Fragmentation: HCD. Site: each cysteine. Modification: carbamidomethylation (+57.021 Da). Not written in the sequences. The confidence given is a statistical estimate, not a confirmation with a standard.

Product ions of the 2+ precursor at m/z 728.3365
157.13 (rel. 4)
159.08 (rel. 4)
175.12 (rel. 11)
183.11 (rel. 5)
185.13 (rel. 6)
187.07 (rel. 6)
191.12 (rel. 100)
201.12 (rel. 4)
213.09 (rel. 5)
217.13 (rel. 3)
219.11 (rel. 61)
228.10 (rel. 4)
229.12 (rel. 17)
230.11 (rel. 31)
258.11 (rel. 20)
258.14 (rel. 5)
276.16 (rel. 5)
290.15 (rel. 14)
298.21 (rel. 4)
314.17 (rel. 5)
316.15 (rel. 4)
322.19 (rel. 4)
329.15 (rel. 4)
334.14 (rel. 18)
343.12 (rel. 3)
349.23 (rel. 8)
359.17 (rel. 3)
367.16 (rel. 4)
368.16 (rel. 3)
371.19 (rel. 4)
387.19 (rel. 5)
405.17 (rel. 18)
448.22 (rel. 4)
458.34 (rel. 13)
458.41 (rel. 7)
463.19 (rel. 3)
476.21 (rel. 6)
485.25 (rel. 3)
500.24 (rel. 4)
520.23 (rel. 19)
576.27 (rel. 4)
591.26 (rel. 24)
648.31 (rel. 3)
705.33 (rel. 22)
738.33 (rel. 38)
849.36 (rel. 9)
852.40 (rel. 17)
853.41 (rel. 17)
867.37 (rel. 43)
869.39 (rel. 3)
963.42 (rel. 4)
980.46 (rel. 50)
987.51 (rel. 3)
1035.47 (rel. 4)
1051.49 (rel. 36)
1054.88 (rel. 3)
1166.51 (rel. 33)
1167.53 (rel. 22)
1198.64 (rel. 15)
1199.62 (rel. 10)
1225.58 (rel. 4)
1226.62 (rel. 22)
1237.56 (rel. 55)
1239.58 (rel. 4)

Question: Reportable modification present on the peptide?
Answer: Negative.

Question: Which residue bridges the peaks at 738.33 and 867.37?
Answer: The gap amounts to 129.04; the matching residue is glutamate (E) at residue mass 129.04.

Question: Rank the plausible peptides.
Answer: AFADALEFADEEK [very high]

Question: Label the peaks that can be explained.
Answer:
276.16 → y2
520.23 → y4
591.26 → y5
738.33 → y6
867.37 → y7
980.46 → y8
1166.51 → y10
1237.56 → y11
219.11 → b2
290.15 → b3
405.17 → b4
476.21 → b5
258.14 → y2-H2O
387.19 → y3-H2O
849.36 → y7-H2O
963.42 → y8-NH3
191.12 → a2
448.22 → a5
157.13 → internal-AL-CO
159.08 → internal-AD-CO
185.13 → internal-AL
187.07 → internal-AD
258.11 → internal-ADA
314.17 → internal-ALE
334.14 → internal-FAD
371.19 → internal-ADAL

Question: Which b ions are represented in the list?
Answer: b2, b3, b4 and b5.

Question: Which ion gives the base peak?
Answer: m/z 191.12 is due to a2, that is, the first 2 residues (AF), charge 1+, minus CO.

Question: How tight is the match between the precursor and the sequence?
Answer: The m/z calculates to 728.3355, so the error is +1.3 ppm.

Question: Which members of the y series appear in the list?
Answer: y2, y4, y5, y6, y7, y8, y10 and y11.